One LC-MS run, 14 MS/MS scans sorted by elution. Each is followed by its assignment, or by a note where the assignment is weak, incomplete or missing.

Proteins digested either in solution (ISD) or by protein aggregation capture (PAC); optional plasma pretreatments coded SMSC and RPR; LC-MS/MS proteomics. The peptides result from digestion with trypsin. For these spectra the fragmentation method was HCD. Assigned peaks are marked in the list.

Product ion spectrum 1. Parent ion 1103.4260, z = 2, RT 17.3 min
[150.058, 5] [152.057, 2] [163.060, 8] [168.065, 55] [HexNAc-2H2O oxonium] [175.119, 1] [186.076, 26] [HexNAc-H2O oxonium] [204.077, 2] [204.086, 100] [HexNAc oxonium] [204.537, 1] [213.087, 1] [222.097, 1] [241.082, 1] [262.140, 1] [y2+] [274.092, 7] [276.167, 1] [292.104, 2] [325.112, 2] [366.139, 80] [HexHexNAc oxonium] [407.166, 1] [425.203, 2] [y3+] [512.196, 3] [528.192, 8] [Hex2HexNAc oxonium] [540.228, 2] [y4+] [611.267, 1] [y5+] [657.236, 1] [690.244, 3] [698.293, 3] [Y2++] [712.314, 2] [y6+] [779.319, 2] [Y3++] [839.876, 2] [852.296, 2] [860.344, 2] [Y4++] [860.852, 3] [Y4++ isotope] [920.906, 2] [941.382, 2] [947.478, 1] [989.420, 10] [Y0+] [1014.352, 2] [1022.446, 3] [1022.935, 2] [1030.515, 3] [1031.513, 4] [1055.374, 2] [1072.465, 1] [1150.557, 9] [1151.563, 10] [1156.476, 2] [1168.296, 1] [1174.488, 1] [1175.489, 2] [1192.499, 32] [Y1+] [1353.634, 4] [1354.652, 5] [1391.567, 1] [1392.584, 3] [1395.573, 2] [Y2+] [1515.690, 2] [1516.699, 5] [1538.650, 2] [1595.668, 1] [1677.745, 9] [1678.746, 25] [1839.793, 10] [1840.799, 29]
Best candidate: NYTADYDK, glycosylated (about 1216 Da of glycan, composition uncertain) (good)

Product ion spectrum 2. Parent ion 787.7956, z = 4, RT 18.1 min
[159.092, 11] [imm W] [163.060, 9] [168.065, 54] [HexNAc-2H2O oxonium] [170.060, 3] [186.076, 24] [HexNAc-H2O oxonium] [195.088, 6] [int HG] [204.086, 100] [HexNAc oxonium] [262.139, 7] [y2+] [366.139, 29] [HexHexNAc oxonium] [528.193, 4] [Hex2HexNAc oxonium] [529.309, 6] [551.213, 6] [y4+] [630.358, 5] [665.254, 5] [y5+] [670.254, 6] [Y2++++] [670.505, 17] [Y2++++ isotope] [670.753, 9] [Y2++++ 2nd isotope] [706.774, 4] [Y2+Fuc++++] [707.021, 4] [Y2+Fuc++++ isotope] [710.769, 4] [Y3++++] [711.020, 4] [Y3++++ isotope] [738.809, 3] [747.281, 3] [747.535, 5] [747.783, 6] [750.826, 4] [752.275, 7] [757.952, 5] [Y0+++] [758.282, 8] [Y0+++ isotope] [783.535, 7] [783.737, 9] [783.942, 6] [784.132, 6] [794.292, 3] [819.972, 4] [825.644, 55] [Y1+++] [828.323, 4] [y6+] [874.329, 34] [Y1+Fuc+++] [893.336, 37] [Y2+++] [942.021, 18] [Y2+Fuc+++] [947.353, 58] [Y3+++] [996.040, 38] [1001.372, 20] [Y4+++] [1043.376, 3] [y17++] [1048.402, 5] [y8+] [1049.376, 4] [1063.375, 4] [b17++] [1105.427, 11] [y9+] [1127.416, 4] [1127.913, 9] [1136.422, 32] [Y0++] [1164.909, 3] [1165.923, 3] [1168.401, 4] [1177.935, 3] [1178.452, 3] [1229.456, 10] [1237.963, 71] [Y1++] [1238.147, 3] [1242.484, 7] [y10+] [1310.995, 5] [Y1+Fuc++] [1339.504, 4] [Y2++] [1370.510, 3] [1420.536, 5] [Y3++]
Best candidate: WGQN[+876.3223]C[+57.0215]SC[+57.0215]HHGGYYNC[+57.0215]EDK (good)
Precursor mass error: -0.2 ppm
Bond coverage: 9 of 17
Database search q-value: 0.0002

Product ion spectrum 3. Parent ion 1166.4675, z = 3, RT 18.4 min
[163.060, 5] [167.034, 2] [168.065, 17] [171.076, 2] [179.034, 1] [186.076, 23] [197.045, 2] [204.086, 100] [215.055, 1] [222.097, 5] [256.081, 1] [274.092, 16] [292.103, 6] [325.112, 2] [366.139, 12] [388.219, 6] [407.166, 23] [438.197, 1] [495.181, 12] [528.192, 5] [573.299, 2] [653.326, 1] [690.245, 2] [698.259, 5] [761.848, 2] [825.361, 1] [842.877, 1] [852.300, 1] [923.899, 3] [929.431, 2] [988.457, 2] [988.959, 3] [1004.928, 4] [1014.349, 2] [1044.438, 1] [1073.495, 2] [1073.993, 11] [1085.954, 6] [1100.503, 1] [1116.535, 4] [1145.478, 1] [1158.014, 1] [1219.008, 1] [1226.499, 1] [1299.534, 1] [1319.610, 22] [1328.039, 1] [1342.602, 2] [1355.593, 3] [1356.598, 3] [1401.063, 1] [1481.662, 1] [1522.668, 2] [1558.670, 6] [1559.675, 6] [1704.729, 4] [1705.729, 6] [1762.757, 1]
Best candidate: no peptide assigned

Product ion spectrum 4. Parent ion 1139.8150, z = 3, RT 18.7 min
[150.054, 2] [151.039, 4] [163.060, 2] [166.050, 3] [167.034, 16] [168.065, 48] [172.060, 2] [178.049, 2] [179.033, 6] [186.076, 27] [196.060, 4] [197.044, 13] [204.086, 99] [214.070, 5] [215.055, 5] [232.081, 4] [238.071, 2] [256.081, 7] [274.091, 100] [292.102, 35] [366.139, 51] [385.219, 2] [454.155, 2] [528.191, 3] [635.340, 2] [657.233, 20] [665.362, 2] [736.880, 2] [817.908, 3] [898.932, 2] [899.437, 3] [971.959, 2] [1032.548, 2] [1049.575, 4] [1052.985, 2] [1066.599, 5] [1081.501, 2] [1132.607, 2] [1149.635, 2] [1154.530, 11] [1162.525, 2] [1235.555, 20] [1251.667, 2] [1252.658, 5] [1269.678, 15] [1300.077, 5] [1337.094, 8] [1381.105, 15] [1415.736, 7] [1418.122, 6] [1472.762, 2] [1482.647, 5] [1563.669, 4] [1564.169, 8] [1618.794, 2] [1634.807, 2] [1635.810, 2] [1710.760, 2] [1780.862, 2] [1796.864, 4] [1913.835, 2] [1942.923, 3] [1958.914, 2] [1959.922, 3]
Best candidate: not identified

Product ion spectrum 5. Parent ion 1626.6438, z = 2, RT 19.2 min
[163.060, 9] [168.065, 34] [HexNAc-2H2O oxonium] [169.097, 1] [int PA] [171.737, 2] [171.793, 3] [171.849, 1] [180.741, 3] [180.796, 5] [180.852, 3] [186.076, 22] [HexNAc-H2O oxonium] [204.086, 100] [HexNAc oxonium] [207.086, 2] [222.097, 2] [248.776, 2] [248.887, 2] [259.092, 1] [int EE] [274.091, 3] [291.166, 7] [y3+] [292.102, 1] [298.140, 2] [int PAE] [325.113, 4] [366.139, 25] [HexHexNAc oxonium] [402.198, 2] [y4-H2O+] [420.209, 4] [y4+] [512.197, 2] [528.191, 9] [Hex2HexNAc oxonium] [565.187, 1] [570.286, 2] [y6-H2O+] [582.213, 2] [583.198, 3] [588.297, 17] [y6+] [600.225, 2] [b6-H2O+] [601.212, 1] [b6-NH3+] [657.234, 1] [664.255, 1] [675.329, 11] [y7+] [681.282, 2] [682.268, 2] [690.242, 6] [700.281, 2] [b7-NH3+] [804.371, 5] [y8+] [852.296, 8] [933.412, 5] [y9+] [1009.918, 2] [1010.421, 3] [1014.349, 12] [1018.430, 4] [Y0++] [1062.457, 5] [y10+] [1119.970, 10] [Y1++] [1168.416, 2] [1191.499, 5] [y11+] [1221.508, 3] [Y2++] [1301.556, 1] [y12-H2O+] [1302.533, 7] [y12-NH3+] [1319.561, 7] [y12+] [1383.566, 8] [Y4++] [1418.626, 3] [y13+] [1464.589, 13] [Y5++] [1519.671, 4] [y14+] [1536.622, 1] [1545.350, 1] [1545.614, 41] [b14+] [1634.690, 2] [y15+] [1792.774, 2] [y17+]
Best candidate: ENGTDTVQEEEESPAEGSK carrying about 1216 Da of N-glycan of unsettled composition (good)

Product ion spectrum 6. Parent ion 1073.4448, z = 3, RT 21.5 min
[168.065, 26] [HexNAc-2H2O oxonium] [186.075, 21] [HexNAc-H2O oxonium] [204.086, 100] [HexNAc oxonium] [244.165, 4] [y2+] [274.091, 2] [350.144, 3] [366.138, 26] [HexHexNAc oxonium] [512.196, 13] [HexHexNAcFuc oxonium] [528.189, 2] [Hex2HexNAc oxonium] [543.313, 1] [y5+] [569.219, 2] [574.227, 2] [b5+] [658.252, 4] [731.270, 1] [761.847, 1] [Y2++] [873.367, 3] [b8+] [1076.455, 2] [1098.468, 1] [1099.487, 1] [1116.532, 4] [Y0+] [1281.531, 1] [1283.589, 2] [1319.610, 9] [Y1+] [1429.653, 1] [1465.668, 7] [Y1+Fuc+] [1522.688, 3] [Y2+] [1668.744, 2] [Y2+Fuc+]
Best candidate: NEC[+57.0215]GILADPK plus an N-glycan near 2102 Da; its composition is open (good)

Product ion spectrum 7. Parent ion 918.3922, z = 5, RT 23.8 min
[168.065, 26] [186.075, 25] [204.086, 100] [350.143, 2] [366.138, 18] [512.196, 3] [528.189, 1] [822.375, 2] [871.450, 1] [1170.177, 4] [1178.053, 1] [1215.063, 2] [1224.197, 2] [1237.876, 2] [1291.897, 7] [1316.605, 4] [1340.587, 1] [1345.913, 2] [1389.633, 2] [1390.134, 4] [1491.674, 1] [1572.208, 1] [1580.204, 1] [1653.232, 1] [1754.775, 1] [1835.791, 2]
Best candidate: none found

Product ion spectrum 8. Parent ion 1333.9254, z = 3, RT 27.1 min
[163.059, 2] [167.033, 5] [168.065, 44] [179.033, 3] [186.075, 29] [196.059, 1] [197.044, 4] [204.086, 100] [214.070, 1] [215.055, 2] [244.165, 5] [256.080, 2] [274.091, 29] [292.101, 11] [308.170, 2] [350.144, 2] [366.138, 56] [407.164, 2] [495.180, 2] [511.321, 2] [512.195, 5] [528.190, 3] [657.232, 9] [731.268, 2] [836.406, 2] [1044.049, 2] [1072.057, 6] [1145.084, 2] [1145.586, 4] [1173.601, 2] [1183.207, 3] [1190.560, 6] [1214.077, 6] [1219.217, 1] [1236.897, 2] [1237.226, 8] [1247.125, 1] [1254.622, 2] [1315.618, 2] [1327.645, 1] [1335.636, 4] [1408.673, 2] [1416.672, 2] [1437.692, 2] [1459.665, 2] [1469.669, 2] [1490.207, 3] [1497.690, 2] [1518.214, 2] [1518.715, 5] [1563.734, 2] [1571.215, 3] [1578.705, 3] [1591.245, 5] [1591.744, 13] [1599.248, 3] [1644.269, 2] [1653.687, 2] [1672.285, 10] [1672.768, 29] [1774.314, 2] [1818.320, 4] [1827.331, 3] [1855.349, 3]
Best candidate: none found

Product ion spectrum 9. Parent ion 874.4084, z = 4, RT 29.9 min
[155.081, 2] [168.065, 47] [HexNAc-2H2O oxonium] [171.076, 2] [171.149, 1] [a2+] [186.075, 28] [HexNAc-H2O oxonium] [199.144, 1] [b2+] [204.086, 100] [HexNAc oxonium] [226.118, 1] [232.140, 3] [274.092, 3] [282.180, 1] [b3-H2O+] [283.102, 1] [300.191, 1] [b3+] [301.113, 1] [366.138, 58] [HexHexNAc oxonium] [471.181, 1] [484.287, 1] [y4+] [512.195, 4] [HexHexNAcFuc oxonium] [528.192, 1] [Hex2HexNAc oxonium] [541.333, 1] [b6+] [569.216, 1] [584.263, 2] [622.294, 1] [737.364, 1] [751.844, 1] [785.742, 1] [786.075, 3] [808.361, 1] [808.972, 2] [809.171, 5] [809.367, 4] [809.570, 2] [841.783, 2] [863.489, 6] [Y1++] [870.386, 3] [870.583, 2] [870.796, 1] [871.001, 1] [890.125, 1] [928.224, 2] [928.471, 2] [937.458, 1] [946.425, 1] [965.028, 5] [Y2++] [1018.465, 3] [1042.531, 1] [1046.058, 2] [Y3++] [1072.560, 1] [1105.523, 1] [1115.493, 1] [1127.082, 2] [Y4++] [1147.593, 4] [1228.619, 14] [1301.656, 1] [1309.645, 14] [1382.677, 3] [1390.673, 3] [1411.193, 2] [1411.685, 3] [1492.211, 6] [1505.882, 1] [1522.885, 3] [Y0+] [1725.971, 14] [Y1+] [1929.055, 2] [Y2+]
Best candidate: VVTVAALGTNISIHK with an N-glycan of about 1972 Da, composition not settled (good)

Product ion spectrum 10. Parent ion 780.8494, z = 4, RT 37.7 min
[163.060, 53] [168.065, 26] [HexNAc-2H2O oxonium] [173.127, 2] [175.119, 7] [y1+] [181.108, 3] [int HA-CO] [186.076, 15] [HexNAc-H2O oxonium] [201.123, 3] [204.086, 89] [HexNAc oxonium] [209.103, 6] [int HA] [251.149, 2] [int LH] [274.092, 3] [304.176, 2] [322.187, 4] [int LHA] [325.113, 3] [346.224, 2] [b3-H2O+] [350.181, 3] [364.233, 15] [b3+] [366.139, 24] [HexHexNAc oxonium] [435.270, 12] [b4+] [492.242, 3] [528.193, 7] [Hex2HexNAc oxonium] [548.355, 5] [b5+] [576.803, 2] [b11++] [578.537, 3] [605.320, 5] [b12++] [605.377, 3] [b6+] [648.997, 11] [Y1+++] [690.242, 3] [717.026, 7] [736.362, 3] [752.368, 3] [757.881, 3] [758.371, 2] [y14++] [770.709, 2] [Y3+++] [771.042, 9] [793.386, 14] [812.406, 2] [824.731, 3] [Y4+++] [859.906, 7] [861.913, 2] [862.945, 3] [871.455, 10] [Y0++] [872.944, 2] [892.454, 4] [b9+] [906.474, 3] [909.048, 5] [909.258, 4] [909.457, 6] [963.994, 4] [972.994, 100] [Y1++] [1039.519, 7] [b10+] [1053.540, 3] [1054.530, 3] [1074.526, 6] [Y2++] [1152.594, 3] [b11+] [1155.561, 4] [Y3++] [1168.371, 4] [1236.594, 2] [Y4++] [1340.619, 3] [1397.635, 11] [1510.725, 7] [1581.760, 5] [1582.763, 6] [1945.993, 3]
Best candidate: LLHALGGDDFLGMLNR with an N-glycan of about 1378 Da, composition not settled (good)

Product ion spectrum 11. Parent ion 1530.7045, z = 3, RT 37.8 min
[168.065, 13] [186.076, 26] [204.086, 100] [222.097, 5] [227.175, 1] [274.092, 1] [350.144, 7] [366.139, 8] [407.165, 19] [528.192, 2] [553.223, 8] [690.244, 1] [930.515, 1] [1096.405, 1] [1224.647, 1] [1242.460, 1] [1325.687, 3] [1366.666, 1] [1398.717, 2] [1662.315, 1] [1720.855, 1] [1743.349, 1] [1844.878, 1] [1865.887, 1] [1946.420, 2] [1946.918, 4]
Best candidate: unassigned

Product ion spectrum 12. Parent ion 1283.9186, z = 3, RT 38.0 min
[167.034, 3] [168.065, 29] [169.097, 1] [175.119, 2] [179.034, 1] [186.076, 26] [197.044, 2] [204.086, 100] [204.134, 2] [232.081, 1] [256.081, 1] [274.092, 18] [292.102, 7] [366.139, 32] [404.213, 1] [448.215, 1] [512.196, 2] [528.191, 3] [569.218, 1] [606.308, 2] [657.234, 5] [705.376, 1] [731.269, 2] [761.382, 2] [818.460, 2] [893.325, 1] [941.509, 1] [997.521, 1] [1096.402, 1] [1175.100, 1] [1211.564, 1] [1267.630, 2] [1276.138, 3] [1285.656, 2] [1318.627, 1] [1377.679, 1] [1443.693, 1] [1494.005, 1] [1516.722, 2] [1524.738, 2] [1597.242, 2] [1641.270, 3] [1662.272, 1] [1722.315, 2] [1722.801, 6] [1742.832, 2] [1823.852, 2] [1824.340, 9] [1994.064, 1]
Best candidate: none found

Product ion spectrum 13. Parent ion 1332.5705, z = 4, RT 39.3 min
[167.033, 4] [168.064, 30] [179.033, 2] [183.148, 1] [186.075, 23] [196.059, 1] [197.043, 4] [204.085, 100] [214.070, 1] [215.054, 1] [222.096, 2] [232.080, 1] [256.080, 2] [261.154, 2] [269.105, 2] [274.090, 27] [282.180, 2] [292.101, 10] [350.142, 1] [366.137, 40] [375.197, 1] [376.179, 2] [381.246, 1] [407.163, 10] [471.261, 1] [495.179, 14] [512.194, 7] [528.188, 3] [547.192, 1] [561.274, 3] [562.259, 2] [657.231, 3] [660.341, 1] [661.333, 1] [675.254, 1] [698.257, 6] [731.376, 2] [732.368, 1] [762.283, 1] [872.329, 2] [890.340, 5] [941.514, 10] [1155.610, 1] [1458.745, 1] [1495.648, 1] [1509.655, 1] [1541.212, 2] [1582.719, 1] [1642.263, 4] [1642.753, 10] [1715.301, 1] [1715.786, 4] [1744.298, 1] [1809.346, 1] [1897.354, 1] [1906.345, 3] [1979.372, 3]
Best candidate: no reliable match

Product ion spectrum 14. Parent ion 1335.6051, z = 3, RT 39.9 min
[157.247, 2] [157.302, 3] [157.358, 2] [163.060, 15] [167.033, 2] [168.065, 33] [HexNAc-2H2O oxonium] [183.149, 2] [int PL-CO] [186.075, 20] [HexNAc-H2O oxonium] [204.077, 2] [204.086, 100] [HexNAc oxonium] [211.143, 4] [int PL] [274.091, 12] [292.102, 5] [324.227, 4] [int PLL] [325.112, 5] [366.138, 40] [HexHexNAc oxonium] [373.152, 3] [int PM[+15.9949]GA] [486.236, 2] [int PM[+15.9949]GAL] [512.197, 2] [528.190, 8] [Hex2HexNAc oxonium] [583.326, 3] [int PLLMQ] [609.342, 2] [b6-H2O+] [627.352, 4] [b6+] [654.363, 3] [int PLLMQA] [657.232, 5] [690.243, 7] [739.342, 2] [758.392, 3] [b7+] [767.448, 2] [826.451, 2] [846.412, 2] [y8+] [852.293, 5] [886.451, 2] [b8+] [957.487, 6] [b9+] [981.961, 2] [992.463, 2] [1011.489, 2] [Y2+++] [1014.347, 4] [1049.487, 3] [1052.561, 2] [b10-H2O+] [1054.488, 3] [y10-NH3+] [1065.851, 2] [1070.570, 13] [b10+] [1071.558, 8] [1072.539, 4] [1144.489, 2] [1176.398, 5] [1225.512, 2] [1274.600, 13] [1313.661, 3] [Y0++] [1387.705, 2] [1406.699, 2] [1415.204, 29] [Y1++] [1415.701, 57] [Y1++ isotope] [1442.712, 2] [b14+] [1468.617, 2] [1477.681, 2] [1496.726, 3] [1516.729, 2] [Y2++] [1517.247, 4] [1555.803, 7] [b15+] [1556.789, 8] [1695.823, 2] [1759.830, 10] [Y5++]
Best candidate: MATPLLMQALPM[+15.9949]GALPQGPMQNATK plus an N-glycan near 1378 Da; its composition is open (good)